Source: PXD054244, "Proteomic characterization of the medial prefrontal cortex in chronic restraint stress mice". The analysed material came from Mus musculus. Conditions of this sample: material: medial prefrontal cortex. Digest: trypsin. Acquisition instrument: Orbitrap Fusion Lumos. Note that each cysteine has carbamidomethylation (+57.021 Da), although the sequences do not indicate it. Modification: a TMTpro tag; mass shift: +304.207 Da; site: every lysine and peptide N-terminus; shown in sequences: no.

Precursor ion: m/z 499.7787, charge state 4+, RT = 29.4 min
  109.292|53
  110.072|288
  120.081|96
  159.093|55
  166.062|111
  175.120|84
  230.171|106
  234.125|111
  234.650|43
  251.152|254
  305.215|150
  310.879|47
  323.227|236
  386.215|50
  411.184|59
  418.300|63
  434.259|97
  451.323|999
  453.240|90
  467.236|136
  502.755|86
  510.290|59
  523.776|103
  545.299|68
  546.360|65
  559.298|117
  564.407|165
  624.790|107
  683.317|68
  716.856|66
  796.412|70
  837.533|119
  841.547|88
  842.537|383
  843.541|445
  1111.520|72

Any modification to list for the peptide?
None to report.

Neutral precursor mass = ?
First m/z − 1.00728, then × 4: 1995.086 Da.

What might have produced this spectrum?
LHCSMLAEDAIK
Assignment confidence: 99%

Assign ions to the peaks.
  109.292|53 [?]
  110.072|288 [imm. H]
  120.081|96 [?]
  159.093|55 [?]
  166.062|111 [?]
  175.120|84 [?]
  230.171|106 [?]
  234.125|111 [?]
  234.650|43 [?]
  251.152|254 [?]
  305.215|150 [whole tag]
  310.879|47 [?]
  323.227|236 [?]
  386.215|50 [?]
  411.184|59 [?]
  418.300|63 [b1]
  434.259|97 [?]
  451.323|999 [y1]
  453.240|90 [?]
  467.236|136 [b5^2+]
  502.755|86 [?]
  510.290|59 [?]
  523.776|103 [b6^2+]
  545.299|68 [?]
  546.360|65 [?]
  559.298|117 [b7^2+]
  564.407|165 [y2]
  624.790|107 [?]
  683.317|68 [?]
  716.856|66 [b10^2+]
  796.412|70 [?]
  837.533|119 [?]
  841.547|88 [?]
  842.537|383 [?]
  843.541|445 [?]
  1111.520|72 [?]

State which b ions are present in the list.
b1, b5, b6, b7 and b10.

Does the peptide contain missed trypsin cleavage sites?
None.

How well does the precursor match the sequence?
m/z calculated: 499.7767. Resulting error: +3.9 ppm.

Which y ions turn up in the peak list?
y1 and y2.